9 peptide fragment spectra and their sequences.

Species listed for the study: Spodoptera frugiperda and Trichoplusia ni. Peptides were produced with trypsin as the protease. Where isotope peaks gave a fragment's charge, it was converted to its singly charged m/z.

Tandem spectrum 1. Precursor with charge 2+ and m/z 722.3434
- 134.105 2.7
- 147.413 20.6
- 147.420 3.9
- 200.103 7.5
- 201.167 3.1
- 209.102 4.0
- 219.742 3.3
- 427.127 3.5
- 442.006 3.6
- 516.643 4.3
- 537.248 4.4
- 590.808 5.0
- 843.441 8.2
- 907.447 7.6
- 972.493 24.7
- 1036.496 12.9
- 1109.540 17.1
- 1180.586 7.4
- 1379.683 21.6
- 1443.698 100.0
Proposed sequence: AQAHESM(+15.99)LQAWR
Match confidence: very likely
Theoretical neutral mass: 1442.6725 Da; Matched intensity: 24%; Cleavages seen: 3 of 11; Source protein: Steroidogenic acute regulatory protein-like (LOC113499851, A0A7E5W6T1); Position in protein: 254-265
Fragment assignments:
972.493 y8-CH4SO
1036.496 y8
907.447 y7
200.103 b2
1180.586 y10-CH4SO
537.248 b5

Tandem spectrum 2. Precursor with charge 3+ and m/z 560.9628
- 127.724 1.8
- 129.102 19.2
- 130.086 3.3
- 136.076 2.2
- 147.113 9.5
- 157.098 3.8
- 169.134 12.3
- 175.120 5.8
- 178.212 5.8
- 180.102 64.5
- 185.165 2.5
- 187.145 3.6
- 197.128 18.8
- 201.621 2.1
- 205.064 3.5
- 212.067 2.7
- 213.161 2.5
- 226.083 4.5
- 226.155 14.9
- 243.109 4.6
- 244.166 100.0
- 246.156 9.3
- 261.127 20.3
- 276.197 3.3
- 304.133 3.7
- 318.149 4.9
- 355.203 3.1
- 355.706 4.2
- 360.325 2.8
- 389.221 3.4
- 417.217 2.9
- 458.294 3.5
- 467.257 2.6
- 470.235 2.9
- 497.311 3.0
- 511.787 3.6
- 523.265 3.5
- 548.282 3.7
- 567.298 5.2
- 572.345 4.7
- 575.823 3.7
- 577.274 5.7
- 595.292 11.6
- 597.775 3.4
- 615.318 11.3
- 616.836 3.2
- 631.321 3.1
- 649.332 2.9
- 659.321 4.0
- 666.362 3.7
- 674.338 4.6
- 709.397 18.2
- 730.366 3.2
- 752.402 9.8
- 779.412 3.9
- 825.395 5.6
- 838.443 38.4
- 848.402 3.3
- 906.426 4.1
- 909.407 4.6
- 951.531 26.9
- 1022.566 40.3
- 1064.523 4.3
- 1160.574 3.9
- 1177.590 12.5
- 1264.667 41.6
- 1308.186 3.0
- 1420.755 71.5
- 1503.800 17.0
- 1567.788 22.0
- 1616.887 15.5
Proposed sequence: LM(+15.99)GVNQAIEHNTLPK
Match confidence: near certain
Theoretical neutral mass: 1679.8665 Da; Matched intensity: 67%; Cleavages seen: 12 of 14; Source protein: Protein argonaute-2-like (LOC113497680, A0A7E5VYF7); Position in protein: 796-810
Fragment assignments:
244.166 y2
1420.755 y13
1264.667 y11
1022.566 y9
838.443 y7
951.531 y8
1567.788 y14
261.127 b2
129.102 y1-H2O
197.128 b2-CH4SO
709.397 y6
1503.800 y14-CH4SO
226.155 y2-H2O
147.113 y1
567.298 y10-NH3++
318.149 b3
572.345 y5
243.109 NQ internal
659.321 b6
157.098 GV internal
304.133 M(+15.99)GV internal
666.362 b7-CH4SO
511.787 y9++
458.294 y4
523.265 y14+++
205.064 M(+15.99)G internal
389.221 a4
130.086 y1-NH3
631.321 a6
355.203 y6++
417.217 b4
467.257 y8-H2O++

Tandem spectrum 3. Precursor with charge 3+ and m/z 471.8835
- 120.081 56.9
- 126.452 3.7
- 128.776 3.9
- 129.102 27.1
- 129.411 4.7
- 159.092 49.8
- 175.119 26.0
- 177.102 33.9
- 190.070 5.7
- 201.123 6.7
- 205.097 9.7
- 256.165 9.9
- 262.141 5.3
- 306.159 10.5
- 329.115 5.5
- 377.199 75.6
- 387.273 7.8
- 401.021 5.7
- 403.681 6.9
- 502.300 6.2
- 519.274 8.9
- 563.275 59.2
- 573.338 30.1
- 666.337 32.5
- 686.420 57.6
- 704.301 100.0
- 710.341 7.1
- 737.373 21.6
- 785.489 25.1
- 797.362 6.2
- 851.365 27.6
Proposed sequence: GRYPDDFWAMR
Match confidence: near certain
Theoretical neutral mass: 1412.6296 Da; Matched intensity: 46%; Cleavages seen: 4 of 10; Source protein: AT-rich interactive domain-containing protein 2 isoform X1 (LOC113499900, A0A7E5W7T4); Position in protein: 225-235
Fragment assignments:
704.301 b6
563.275 y4
120.081 immonium F
159.092 immonium W
851.365 b7
175.119 y1
306.159 y2
710.341 y5

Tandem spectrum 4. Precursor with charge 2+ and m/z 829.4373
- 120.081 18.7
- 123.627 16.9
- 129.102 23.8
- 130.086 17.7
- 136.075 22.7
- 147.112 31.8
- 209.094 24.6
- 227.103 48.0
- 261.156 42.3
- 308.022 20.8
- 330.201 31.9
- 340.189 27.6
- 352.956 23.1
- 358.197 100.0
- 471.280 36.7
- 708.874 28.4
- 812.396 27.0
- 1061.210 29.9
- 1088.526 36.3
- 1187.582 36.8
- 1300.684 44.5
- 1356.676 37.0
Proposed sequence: (+42.01)-TTIIVNDEQDLINK
Match confidence: very likely
Theoretical neutral mass: 1656.8570 Da; Matched intensity: 66%; Cleavages seen: 5 of 13; Source protein: 6-phosphogluconolactonase (LOC113503107, A0A7E5WIW6); Position in protein: 2-15
Fragment assignments:
358.197 b3
227.103 b2-H2O
1300.684 y11
261.156 y2
1187.582 y10
471.280 b4
1088.526 y9
330.201 a3
147.112 y1
340.189 b3-H2O
129.102 y1-H2O
130.086 y1-NH3

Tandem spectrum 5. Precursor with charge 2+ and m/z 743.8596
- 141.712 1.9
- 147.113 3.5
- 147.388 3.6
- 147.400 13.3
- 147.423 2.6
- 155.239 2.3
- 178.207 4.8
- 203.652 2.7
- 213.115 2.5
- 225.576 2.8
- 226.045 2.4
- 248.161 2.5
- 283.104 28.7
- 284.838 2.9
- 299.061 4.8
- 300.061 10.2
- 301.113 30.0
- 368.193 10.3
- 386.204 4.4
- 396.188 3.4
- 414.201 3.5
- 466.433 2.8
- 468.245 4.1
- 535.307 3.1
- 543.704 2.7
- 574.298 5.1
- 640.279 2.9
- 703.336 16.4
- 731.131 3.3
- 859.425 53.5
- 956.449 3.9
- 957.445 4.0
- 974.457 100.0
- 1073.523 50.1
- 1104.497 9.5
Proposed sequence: EGNLVDGVEEVNGR
Match confidence: very likely
Theoretical neutral mass: 1485.7059 Da; Matched intensity: 75%; Cleavages seen: 6 of 13; Source protein: Uncharacterized protein LOC113491950 (LOC113491950, A0A7E5V9M9); Position in protein: 54-67
Fragment assignments:
974.457 y9
859.425 y8
1073.523 y10
301.113 b3
283.104 b3-H2O
703.336 y6
574.298 y5
386.204 a4
957.445 y9-NH3
956.449 y9-H2O
414.201 b4
396.188 b4-H2O

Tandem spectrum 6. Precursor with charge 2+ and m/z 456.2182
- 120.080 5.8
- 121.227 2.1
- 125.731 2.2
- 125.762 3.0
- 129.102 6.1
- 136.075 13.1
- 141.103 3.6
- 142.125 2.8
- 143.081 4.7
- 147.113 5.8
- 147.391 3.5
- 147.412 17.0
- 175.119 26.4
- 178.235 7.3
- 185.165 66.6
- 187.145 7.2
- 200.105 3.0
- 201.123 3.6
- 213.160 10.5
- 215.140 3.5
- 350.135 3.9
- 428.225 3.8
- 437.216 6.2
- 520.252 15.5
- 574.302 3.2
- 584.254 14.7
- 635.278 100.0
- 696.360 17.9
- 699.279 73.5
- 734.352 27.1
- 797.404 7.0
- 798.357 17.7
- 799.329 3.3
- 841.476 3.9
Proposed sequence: LVDM(+15.99)FDR
Match confidence: near certain
Theoretical neutral mass: 910.4219 Da; Matched intensity: 70%; Cleavages seen: 4 of 6; Source protein: Synembryn-A isoform X1 (LOC113508191, A0A7E5X3J2); Position in protein: 508-514
Fragment assignments:
635.278 y5-CH4SO
699.279 y5
185.165 a2
734.352 y6-CH4SO
175.119 y1
520.252 y4-CH4SO
584.254 y4
213.160 b2
437.216 y3
120.080 immonium F

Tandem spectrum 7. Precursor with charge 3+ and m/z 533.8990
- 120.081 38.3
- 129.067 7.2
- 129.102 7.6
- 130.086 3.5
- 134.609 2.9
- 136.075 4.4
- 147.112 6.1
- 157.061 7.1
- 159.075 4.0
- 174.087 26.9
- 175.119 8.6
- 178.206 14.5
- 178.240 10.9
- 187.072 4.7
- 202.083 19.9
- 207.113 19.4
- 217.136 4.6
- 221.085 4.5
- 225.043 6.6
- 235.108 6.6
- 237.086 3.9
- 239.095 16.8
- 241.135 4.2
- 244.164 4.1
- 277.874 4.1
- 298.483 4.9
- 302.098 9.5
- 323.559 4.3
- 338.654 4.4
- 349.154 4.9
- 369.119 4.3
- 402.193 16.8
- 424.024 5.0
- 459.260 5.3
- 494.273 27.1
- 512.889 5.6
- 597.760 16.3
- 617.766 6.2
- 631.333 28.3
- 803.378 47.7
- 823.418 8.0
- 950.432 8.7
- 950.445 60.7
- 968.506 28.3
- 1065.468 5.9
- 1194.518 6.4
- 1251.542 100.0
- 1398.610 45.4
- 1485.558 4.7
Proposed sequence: NSFGEDFGDHGYVR
Match confidence: near certain
Theoretical neutral mass: 1598.6750 Da; Matched intensity: 73%; Cleavages seen: 9 of 13; Source protein: Cathepsin O-like (LOC113500022, A0A7E5W781); Position in protein: 322-335
Fragment assignments:
1251.542 y11
950.445 y8
803.378 y7
1398.610 y12
120.081 immonium F
631.333 y5
494.273 y4
174.087 a2
202.083 b2
207.113 SF-CO internal
402.193 y7++
597.760 y10++
302.098 GED internal
175.119 y1
235.108 SF internal
1194.518 y10
617.766 y11-NH3++
1065.468 y9
349.154 b3
187.072 GE internal
136.075 immonium Y
159.075 GE-CO internal

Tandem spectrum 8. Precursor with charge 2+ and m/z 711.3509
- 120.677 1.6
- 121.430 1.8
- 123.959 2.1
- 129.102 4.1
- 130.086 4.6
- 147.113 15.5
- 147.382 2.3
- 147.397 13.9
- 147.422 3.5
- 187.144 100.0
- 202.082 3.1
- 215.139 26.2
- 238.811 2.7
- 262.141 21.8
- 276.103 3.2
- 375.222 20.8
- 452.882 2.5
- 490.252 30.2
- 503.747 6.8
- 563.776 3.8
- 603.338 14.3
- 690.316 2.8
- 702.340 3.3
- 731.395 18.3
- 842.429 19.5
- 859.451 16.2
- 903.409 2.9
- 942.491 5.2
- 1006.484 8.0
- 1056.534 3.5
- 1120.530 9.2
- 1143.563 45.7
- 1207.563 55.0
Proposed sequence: TLSNM(+15.99)QQIDLDK
Match confidence: near certain
Theoretical neutral mass: 1420.6868 Da; Matched intensity: 92%; Cleavages seen: 10 of 11; Source protein: Uncharacterized protein LOC113492452 isoform X1 (LOC113492452, A0A7E5VBN6); Position in protein: 62-73
Fragment assignments:
187.144 a2
1207.563 y10
1143.563 y10-CH4SO
490.252 y4
215.139 b2
262.141 y2
375.222 y3
842.429 y7-NH3
731.395 y6
859.451 y7
147.113 y1
603.338 y5
1120.530 y9
1006.484 y8
503.747 y8++
942.491 y8-CH4SO
130.086 y1-NH3
129.102 y1-H2O
1056.534 y9-CH4SO
702.340 p-H2O++
276.103 M(+15.99)Q internal
202.082 SN internal

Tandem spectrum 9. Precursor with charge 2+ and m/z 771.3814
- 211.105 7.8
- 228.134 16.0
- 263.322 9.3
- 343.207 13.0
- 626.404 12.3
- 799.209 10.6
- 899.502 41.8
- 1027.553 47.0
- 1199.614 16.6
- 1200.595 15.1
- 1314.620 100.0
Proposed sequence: VQDGDGAASDGLIAPR
Match confidence: very likely
Theoretical neutral mass: 1540.7481 Da; Matched intensity: 88%; Cleavages seen: 6 of 15; Source protein: Actin-associated protein FAM107A (LOC113502409, A0A7E5WGF1); Position in protein: 2-17
Fragment assignments:
1314.620 y14
1027.553 y11
899.502 y9
1199.614 y13
228.134 b2
343.207 y3
626.404 y6
211.105 b2-NH3